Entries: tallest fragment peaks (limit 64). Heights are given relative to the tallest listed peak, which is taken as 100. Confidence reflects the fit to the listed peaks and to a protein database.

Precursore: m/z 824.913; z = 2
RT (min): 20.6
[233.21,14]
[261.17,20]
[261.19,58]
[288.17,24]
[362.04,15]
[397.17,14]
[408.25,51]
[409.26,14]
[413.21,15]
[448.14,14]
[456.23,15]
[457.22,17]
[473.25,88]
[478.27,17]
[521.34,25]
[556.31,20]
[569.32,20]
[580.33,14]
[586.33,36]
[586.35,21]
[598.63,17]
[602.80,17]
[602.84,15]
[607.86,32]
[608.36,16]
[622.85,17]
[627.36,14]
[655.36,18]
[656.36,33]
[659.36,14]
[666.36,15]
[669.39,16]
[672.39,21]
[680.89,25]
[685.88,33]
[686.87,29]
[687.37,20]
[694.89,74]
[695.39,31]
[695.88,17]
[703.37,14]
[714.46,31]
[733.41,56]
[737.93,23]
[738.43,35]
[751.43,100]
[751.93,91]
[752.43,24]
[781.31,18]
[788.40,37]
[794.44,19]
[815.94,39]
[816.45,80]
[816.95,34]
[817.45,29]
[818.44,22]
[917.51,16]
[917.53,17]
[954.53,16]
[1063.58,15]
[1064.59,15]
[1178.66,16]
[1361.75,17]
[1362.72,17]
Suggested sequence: WTGQLSDKPDIFLE (99%)
Molecular formula: C76H113N17O24
Theoretical neutral mass: 1647.8144 Da
Explained intensity: 42%
Backbone bonds with an ion: 9 of 13
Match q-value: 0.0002
Neutral mass: 1647.811 Da
Peak annotations: 261.19 (y2+); 408.25 (y3+); 521.34 (y4+); 733.41 (y6+); 1063.58 (y9+); 1361.75 (y12+); 288.17 (b2+); 473.25 (b4+); 586.33 (b5+); 788.40 (b7+); 694.89 (b12++); 751.43 (b13++); 456.23 (b4-NH3+); 569.32 (b5-NH3+); 655.36 (b6-H2O+); 656.36 (b6-NH3+); 815.94 (precursor-H2O++); 409.26 (y3+ iso1); 1362.72 (y12+ iso1)

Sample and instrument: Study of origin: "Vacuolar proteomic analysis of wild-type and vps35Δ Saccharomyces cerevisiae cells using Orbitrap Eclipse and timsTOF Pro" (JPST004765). The sample derives from Saccharomyces cerevisiae. Digestion protease: trypsin. Fragment m/z values are accurate only to about 0.5.